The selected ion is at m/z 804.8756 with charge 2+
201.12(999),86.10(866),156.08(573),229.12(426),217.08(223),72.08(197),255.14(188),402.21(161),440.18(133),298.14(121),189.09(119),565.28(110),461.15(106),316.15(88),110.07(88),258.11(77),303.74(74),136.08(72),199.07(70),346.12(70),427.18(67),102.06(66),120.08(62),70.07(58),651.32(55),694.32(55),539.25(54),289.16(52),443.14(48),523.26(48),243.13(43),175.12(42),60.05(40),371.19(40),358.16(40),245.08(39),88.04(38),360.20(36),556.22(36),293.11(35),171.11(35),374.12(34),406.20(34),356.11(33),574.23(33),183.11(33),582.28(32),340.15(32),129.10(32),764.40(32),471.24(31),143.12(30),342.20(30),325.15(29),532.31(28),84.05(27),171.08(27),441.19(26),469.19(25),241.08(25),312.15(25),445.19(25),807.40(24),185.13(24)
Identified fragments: 156.08 -> y1; 255.14 -> y2; 402.21 -> y3; 565.28 -> y4; 694.32 -> y5; 807.40 -> y6; 229.12 -> b2; 316.15 -> b3; 445.19 -> b4; 574.23 -> b5; 298.14 -> b3-H2O; 427.18 -> b4-H2O; 556.22 -> b5-H2O; 88.04 -> a1; 201.12 -> a2; 189.09 -> internal SE-CO; 199.07 -> internal SE-H2O; 217.08 -> internal SE; 243.13 -> internal LE; 245.08 -> internal ED; 293.11 -> internal EY; 340.15 -> internal EDL-H2O; 342.20 -> internal DLL; 346.12 -> internal SEE; 356.11 -> internal EED-H2O; 358.16 -> internal EDL; 374.12 -> internal EED; 406.20 -> internal LEY; 461.15 -> internal SEED; 471.24 -> internal EDLL; 539.25 -> internal EYFV; 60.05 -> immonium S; 72.08 -> immonium V; 84.05 -> immonium E-H2O; 86.10 -> immonium L/I; 102.06 -> immonium E; 110.07 -> immonium H; 120.08 -> immonium F; 136.08 -> immonium Y
Best match: DLSEEDLLEYFVH - 99%
Formula: C73H105N15O26
Cleavages seen: 10 of 12
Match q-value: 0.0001
Precursor neutral mass: 1607.737 Da
Order taken from the database: D1-L2, D6-L7

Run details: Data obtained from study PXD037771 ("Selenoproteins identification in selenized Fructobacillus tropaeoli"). The sample was obtained from Fructobacillus tropaeoli. The sample: strain: CRL 2034; material: cell-free extract; medium: MRSf; time: 24 h growth; extract: size-exclusion chromatography selenium peak fraction, trypsin digest. Digestion was done with trypsin. These are HCD spectra acquired on Q Exactive HF.